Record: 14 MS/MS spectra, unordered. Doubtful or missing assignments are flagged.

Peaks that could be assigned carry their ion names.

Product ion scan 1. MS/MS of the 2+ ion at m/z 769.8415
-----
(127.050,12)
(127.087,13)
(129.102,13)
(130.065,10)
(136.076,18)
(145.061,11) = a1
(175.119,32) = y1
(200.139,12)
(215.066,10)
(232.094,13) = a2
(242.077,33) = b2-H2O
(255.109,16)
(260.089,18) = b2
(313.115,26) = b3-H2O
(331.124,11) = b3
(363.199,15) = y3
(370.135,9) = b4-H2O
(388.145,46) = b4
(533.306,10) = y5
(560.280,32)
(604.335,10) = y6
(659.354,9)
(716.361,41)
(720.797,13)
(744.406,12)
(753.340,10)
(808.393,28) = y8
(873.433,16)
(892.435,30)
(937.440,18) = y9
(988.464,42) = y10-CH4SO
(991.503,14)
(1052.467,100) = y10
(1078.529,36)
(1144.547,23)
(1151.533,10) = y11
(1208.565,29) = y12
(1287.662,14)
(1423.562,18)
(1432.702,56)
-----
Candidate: D[+57.0215]SAGVDEGM[+15.9949]AGLSTR, probability 45%; or [+57.0215]-DSAGVDEGM[+15.9949]AGLSTR, probability 25%

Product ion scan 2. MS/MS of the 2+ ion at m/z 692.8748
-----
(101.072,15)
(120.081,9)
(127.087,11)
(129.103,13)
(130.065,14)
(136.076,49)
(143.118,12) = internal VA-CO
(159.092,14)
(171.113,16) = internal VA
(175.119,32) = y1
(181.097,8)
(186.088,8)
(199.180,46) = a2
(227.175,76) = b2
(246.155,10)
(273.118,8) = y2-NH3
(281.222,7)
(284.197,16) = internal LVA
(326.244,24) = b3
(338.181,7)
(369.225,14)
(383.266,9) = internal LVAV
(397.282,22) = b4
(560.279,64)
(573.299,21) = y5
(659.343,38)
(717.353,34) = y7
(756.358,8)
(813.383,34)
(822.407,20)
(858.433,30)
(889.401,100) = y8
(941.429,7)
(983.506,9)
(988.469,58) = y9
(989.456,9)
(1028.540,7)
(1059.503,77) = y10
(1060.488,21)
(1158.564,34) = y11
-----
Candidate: ILVAVD[+57.0215]GSPVSDR, probability 75%

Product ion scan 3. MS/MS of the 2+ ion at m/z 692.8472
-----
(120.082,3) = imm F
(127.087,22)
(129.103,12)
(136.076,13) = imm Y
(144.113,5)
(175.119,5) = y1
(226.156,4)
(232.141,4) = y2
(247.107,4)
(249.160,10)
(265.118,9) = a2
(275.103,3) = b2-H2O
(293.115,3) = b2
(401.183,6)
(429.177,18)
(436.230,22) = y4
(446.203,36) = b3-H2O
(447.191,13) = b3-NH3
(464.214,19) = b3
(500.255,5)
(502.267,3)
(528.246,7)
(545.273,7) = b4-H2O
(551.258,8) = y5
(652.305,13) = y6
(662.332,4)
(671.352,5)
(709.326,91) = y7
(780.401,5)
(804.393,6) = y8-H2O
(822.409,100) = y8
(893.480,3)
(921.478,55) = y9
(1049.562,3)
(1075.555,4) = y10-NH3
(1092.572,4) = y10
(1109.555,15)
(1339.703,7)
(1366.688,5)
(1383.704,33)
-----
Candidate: EYK[+43.0058]VLGTDGFGR, probability 90%
Modified residues: carbamylation on K3 | Calculated mass: 1383.6783 Da | Bond coverage: 9 of 11 | Taxon: Pseudomonas aeruginosa

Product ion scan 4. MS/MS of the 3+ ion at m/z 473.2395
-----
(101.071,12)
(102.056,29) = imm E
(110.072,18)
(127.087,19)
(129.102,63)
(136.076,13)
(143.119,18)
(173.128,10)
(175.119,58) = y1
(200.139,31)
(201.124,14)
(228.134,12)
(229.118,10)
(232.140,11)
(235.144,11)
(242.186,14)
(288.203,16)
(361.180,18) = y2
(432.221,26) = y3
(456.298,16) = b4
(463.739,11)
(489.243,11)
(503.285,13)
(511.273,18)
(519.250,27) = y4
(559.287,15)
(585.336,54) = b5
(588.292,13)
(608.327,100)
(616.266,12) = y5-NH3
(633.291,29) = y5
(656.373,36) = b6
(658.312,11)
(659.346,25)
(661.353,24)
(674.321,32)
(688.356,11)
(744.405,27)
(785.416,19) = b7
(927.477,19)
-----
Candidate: RSVLEAENSAE[+57.0215]R, probability 75%

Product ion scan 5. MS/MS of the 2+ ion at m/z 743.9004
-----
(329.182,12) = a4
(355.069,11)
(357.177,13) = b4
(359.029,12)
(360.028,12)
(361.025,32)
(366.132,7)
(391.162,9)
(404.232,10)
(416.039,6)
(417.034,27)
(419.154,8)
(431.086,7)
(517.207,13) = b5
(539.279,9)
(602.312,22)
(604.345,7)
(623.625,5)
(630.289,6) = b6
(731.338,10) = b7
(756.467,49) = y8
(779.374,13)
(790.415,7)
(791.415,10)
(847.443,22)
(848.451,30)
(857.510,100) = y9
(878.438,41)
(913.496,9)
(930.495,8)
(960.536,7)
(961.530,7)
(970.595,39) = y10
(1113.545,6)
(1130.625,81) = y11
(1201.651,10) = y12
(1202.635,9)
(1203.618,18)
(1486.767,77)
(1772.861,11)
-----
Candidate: N[+0.9840]GLAC[+57.0215]ITPLSAAGLK, probability 85%
Modified residues: deamidation on N1 and carbamidomethylation on C5 | Calculated mass: 1485.7861 Da | Bond coverage: 5 of 14

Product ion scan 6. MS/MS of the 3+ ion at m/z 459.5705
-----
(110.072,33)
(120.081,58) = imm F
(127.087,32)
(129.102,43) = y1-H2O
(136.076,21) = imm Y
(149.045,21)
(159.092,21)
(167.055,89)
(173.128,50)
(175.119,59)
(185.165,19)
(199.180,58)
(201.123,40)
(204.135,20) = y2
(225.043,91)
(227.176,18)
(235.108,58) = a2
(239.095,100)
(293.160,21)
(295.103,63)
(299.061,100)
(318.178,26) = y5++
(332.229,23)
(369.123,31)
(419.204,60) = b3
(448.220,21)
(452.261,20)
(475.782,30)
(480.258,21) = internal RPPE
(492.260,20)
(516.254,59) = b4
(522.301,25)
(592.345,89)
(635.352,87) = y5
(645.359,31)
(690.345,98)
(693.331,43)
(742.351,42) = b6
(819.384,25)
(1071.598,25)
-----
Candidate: DFRPPEPYK[+43.0058]GK, probability 30%

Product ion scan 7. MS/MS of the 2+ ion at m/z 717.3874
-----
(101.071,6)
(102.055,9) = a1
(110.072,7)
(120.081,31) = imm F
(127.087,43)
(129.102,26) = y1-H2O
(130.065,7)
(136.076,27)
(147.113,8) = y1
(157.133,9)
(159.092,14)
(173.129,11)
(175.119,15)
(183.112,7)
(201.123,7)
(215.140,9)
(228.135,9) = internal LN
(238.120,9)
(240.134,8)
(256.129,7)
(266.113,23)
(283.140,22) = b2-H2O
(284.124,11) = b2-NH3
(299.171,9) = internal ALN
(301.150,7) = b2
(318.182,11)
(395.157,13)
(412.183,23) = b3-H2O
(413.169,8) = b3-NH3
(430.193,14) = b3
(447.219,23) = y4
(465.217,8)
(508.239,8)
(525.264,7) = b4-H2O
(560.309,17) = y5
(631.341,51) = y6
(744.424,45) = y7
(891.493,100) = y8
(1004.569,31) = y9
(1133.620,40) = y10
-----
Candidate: EK[+43.0058]EIFLALNADK, probability 90%
Modified residues: carbamylation on K2 | Calculated mass: 1432.7562 Da | Bond coverage: 8 of 11 | Taxon: Pseudomonas aeruginosa

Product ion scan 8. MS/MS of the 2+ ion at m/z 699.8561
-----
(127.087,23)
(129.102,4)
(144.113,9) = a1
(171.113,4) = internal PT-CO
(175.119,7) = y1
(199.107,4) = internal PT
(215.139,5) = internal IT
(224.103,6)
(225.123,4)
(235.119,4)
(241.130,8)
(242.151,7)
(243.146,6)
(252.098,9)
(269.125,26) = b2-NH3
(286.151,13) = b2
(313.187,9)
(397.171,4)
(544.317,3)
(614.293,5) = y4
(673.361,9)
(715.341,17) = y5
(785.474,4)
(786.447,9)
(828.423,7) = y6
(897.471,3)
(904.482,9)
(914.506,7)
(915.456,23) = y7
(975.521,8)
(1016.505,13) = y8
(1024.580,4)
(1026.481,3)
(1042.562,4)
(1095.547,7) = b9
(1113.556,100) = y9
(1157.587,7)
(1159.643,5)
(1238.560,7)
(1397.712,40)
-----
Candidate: K[+43.0058]NPTSITFYER, probability 85%
Modified residues: carbamylation on K1 | Calculated mass: 1397.6939 Da | Bond coverage: 8 of 10 | Taxon: Pseudomonas aeruginosa

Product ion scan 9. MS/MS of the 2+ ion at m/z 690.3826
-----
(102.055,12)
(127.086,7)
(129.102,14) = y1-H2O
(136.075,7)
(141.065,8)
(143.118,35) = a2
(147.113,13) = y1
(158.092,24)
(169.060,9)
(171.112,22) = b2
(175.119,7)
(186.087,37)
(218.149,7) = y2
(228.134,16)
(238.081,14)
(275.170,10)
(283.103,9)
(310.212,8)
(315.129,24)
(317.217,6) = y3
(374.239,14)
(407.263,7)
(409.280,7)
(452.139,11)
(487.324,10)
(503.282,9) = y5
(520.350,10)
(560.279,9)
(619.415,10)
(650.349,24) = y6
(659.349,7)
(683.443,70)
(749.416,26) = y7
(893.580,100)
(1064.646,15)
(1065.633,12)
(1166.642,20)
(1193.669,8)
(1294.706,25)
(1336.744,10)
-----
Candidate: AVTSTK[+43.0058]VFADVAK, probability 85%
Modified residues: carbamylation on K6 | Calculated mass: 1378.7456 Da | Bond coverage: 7 of 12

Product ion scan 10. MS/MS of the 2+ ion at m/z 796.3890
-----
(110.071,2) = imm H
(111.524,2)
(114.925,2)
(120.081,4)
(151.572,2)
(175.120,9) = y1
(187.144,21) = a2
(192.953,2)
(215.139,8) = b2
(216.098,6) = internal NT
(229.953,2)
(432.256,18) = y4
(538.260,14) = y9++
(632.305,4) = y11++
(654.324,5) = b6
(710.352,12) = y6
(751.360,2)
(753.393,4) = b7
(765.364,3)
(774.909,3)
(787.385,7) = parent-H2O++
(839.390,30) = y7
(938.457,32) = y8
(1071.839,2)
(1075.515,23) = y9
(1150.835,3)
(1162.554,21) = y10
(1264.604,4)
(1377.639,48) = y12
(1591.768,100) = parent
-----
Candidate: TINTSHVEYDSAVR, probability 99%
Modified residues: none | Calculated mass: 1590.7638 Da | Bond coverage: 9 of 13 | Taxon: Pseudomonas aeruginosa

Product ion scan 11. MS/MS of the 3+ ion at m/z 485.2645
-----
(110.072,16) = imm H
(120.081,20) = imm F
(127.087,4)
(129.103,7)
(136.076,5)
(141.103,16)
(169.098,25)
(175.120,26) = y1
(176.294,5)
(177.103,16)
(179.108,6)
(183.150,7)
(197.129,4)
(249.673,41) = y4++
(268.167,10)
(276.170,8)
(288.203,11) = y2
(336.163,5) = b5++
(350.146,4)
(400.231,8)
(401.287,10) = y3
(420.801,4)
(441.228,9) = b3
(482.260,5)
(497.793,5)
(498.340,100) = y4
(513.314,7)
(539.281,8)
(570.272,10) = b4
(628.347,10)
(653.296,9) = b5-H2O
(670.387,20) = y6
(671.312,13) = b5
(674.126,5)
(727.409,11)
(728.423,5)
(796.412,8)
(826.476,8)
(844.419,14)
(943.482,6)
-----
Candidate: FVH[+57.0215]ETLGDPLLR, probability 40%; or [+57.0215]-FVHETLGDPLLR, probability 25%; or FVHE[+57.0215]TLGDPLLR, probability 5%

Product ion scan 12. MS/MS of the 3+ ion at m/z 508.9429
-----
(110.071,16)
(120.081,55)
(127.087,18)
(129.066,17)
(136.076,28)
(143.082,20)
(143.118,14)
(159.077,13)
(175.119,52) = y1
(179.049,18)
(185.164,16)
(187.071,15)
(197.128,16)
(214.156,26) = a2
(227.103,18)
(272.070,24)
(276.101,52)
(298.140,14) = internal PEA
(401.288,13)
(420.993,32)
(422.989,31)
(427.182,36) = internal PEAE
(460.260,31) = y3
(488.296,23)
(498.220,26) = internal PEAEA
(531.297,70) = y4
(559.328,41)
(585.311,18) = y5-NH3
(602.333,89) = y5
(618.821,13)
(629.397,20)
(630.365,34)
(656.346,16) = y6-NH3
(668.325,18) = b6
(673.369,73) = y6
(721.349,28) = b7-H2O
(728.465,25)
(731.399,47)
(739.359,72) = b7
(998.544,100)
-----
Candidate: QLPEAEALAAANK[+43.0058]R, probability 90%
Modified residues: carbamylation on K13 | Calculated mass: 1523.8056 Da | Bond coverage: 7 of 13 | Taxon: Pseudomonas aeruginosa

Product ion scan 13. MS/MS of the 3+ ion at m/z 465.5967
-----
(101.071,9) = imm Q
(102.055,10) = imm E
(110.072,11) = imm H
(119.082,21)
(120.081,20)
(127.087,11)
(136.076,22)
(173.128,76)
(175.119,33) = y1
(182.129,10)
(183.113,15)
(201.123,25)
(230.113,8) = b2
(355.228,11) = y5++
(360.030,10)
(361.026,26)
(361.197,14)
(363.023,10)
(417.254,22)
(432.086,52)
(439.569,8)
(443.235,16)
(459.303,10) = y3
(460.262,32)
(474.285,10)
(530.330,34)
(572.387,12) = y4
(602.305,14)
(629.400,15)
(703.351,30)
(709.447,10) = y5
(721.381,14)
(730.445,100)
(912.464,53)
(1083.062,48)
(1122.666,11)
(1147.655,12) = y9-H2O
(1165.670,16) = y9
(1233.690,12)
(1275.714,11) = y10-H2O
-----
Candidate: TQEEVVHILK[+43.0058]R, probability 90%
Modified residues: carbamylation on K10 | Calculated mass: 1393.7678 Da | Bond coverage: 5 of 10 | Taxon: Pseudomonas aeruginosa

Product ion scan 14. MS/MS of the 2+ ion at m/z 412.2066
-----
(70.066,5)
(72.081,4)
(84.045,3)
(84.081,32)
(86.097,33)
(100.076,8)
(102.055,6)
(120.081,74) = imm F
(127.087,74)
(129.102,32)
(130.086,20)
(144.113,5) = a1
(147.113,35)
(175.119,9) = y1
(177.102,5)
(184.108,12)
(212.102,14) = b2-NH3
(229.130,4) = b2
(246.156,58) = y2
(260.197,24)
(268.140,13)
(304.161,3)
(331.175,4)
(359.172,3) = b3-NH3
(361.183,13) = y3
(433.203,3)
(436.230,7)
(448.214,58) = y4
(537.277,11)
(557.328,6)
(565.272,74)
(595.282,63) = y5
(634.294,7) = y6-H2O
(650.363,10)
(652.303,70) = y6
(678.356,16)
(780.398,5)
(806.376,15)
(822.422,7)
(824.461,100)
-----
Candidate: K[+43.0058]GFSDAR, probability 85%; or [+43.0058]-KGFSDAR, probability 5%
Modified residues: carbamylation on K1 | Calculated mass: 822.3984 Da | Bond coverage: 6 of 6 | Taxon: Pseudomonas aeruginosa

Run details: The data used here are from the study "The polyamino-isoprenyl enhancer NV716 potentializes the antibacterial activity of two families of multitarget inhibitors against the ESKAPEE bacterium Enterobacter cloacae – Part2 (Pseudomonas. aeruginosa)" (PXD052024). The sample comes from Pseudomonas aeruginosa BWHPSA046. The proteins were cleaved with trypsin. The instrument in this experiment was Q Exactive Plus. Peaks come from MaxQuant's processed lists, in which most multiply charged fragments are given as 1+.